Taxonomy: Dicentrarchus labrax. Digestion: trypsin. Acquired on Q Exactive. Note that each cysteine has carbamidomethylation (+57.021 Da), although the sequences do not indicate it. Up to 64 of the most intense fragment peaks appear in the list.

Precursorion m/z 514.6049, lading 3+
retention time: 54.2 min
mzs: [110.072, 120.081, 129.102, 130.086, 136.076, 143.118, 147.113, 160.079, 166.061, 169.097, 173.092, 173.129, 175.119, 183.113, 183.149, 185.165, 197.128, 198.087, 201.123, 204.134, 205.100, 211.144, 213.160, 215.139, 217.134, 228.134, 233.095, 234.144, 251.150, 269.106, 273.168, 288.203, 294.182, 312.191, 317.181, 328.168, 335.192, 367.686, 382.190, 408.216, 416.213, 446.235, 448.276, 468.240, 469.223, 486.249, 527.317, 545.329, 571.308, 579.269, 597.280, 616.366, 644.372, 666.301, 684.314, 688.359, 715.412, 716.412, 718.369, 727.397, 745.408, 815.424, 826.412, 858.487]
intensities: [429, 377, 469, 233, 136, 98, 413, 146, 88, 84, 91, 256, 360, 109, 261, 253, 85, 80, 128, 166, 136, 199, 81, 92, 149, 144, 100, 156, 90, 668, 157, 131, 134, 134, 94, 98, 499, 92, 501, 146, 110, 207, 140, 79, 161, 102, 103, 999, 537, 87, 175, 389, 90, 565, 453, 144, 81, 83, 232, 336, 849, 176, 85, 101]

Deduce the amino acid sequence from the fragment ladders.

The precursor, m/z 514.6049 with charge state 3+, has neutral mass 1540.793 Da.

The y series is read from the C-terminus and starts from water plus a proton (19.018):
y1 147.113: +128.095 = K
y2 234.144: +87.031 = S
y3 335.192: +101.048 = T
y4 448.276: +113.084 = L/I
y5 545.329: +97.053 = P
y6 616.366: +71.037 = A
y7 745.408: +129.042 = E
y8 858.487: +113.079 = L/I
Delta (MH+ - last y): 683.31 = a gap that this step does not resolve

b-ion ladder, read starting at the N-terminus, from a single proton (1.007):
b2 269.106: +268.099 = possibly H + M (order not shown)
b3 382.190: +113.084 = L/I
b4 469.223: +87.033 = S
b5 597.280: +128.057 = Q
b6 684.314: +87.034 = S

Result: [268.099 Da]LSQSLEAPLTSK, incomplete where a mass is shown. L is written for L/I.

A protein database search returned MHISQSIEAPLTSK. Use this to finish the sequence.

The gap of 268.099 is MH, calculated 268.099.
Calculated mass 1540.792 Da; observed 1540.793 Da.

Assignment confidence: 99%
Peaks accounted for:
ion	m/z
y(5)	545.329
y(7)	745.408
b(2)	269.106
b(6)-18	666.301
b(3)	382.190
y(3)	335.192
y(1)-18	129.102
b(6)	684.314
immonium H	110.072
y(1)	147.113
y(6)	616.366
y(7)-18	727.397
internal PL-28	183.149
internal IS-28	173.129
y(1)-17	130.086
internal PL	211.144
b(5)	597.280
b(4)	469.223
y(5)^2	273.168
y(2)	234.144
y(4)	448.276
internal PLT	312.191
internal PLT-18	294.182
internal IS	201.123
internal ISQS	416.213
internal IS-18	183.113
y(5)-18	527.317
y(8)	858.487
y(3)-18	317.181
internal LT	215.139
internal HI	251.150
b(5)-18	579.269
internal LT-18	197.128
internal AP	169.097